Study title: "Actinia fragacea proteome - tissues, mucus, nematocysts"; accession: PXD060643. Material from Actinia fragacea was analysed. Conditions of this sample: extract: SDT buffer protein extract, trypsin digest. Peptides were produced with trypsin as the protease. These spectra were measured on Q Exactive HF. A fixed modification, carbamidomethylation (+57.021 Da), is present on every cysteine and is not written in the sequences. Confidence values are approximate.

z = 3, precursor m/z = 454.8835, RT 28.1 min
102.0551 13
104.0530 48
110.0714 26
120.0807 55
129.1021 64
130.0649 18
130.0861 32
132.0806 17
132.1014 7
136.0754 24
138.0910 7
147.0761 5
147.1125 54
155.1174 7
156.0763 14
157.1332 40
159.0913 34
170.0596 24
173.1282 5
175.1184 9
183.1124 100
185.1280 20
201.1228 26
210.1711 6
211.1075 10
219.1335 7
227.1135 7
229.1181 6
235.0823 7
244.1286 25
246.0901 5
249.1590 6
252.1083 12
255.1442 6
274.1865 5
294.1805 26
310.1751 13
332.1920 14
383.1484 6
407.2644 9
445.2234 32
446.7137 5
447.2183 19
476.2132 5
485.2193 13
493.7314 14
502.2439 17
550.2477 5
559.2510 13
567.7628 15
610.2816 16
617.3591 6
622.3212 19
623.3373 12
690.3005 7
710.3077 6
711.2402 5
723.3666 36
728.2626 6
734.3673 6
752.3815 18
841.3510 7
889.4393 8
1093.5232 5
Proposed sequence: EVMNHESELFK
Estimated probability: 99%
Next best: none found
Mods: none
Precursor mass error: +0.1 ppm
Bond coverage: 8 of 10
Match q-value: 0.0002
Protein match: Gelsolin-like protein 1 (LOC116300251, A0A6P8IEX9)
Position in protein: 130-140
Order not fixed by the main ion series: E1-V2, S7-E8
Identified fragments:
- 102.0551: a1
- 104.0530: Imm-M
- 110.0714: Imm-H
- 120.0807: Imm-F
- 129.1021: y1-18
- 130.0861: y1-17
- 147.1125: y1
- 201.1228: a2
- 211.1075: b2-18
- 229.1181: b2
- 294.1805: y2
- 383.1484: int MNH
- 407.2644: y3
- 445.2234: y7^2
- 493.7314: y8-17^2
- 502.2439: y8^2
- 559.2510: y9-17^2
- 567.7628: y9^2
- 623.3373: y5
- 734.3673: y6-18
- 752.3815: y6
- 889.4393: y7
Probable second peptide in the scan: ALLYDGQK, charge 2, m/z 454.25; its peaks: b2 185.1280, y3 332.1920, y4 447.2183, y5 610.2816, y6 723.3666